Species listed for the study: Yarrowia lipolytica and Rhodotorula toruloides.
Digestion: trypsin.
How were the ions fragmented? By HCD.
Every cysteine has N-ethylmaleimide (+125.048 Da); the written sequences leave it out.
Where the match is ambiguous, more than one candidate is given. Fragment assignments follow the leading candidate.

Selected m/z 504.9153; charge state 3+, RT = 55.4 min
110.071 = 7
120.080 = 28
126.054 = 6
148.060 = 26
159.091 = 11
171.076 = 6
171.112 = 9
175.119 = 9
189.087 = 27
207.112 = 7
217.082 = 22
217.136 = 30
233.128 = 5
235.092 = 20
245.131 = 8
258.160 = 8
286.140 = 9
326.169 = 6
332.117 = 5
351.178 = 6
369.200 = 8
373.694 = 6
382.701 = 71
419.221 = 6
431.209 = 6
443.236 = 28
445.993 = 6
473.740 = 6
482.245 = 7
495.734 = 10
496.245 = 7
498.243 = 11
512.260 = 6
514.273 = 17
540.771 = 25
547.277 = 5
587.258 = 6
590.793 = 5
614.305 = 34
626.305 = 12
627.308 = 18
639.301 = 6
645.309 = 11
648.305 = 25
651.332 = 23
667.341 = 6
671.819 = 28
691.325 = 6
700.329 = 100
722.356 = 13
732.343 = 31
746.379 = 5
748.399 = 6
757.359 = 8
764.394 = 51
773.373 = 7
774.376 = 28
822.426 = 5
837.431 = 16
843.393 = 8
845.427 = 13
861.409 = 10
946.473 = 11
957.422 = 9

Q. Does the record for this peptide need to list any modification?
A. Nope.

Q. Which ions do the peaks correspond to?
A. {"175.119": "y1+ +R", "443.236": "y4+ +PGN", "514.273": "y5+ +A", "651.332": "y6+ +H", "326.169": "y6++", "837.431": "y8+ +SV", "419.221": "y8++", "512.260": "y9++ +W", "540.771": "y10++ +G", "614.305": "y11++ +F", "671.819": "y12++ +D", "700.329": "y13++ +G", "171.112": "b2+ +IG", "286.140": "b3+ +D", "691.325": "y13-H2O++", "110.071": "immonium H", "120.080": "immonium F", "159.091": "immonium W"}

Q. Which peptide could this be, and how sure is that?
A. IGDFGWSVHAPGNR
Chance of being right: 99%
Also possible: nothing close